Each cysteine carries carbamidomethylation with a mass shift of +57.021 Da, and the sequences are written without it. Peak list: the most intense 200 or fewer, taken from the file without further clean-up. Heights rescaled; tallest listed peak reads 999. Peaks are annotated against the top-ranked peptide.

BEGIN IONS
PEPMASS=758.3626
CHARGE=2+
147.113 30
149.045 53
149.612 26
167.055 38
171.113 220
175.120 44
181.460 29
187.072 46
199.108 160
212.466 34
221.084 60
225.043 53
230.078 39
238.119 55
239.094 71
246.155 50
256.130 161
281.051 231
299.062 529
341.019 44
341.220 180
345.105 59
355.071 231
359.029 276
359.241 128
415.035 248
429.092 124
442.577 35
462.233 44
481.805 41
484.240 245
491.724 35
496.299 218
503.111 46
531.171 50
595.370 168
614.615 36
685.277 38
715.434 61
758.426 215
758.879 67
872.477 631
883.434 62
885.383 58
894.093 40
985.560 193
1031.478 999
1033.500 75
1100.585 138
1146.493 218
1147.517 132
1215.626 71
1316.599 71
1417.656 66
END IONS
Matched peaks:
  175.120 y1 +R
  246.155 y2 +A
  359.241 y3 +I
  496.299 y4 +H
  595.370 y5 +V
  872.477 y7 +NY
  985.560 y8 +I
  1100.585 y9 +D
  1215.626 y10 +D
  187.072 b2 +AD
  531.171 b5 +NDD
  345.105 internal DND
Best hit: ADNDDINYVHIAR
Probability correct: 99%
Mods: none; Mass error: -0.5 ppm; Intensity explained: 25%; Backbone bonds with an ion: 10 of 12; Source protein: Uncharacterized protein LOC113508914 isoform X1 (LOC113508914, A0A7E5X3W4); Protein's organism: Trichoplusia ni

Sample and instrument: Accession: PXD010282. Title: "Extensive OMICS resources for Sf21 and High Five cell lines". The study covers Spodoptera frugiperda and Trichoplusia ni. Recorded for this sample: strain: High Five; material: cells; extract: tryptic peptides, high pH reversed-phase prefractionated; method: MaxQuant Andromeda peak list, HCD FTMS. Digested with trypsin. Peaks come from MaxQuant's processed lists, in which most multiply charged fragments are given as 1+.